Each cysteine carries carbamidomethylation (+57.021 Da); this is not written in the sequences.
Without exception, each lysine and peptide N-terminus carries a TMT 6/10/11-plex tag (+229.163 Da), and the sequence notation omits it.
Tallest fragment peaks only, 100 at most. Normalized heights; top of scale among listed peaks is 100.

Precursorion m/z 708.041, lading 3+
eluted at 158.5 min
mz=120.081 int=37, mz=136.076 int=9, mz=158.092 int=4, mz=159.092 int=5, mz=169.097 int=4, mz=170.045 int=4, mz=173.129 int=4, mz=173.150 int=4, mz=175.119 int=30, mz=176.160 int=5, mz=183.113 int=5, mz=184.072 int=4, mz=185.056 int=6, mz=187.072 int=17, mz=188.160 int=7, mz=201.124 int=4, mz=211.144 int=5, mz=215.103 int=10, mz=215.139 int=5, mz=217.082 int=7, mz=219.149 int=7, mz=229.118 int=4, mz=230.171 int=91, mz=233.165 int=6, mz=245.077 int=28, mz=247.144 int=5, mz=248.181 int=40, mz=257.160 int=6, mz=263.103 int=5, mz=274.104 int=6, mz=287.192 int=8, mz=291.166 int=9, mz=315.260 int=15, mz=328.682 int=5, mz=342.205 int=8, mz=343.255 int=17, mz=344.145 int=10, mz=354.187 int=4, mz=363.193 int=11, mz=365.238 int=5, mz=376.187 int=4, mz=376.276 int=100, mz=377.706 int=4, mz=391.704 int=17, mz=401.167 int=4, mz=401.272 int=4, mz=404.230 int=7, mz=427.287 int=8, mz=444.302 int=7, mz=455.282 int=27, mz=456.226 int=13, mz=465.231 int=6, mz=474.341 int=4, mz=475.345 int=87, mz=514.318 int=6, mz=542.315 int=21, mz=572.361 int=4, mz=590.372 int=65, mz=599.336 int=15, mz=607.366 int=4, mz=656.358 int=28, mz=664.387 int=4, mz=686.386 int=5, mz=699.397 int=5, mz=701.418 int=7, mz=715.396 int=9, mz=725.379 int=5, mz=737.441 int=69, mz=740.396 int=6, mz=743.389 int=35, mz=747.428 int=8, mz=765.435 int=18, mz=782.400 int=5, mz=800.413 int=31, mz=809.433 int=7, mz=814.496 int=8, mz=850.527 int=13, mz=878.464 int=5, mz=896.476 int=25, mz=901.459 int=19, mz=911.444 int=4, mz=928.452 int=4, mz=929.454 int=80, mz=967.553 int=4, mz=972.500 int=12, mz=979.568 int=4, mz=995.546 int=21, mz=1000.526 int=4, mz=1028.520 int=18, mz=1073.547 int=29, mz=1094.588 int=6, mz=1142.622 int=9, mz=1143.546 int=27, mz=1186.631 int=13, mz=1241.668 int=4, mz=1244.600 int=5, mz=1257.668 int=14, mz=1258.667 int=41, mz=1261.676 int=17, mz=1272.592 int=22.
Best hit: GPASGGSGEVDELFDVK
Probability: 0.99
PTMs: only the fixed ones
Elemental formula: C87[13C]8H150N20[15N]2O32
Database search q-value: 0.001
Protein: Coatomer subunit epsilon (COPE, O14579)
Position in protein: 7-23
Observed mass: 2121.101 Da
Order taken from the database: P2-A3
Annotation: 120.081 immonium F, 169.097 int(PA), 187.072 int(GE), 201.124 int(EV-CO), 215.103 int(VD), 217.082 int(DE-CO), 229.118 int(EV), 230.171 whole tag, 245.077 int(DE), 263.103 int(FD), 274.104 int(SGE), 287.192 b1, 344.145 int(EVD), 376.187 int(LFD), 376.276 y1, 401.167 int(GEVD), 427.287 a3, 455.282 b3, 475.345 y2, 514.318 a4, 542.315 b4, 572.361 y3-H2O, 590.372 y3, 599.336 b5, 656.358 b6, 715.396 a7, 725.379 b7-H2O, 737.441 y4, 743.389 b7, 782.400 b8-H2O, 800.413 b8, 850.527 y5, 901.459 a9, 911.444 b9-H2O, 929.454 b9, 979.568 y6, 1000.526 a10, 1028.520 b10, 1094.588 y7, 1143.546 b11, 1244.600 a12, 1272.592 b12

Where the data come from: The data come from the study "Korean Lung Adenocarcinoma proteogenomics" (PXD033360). The sample comes from Homo sapiens. The sample was digested using trypsin. Instrument = Q Exactive; fragmentation = HCD.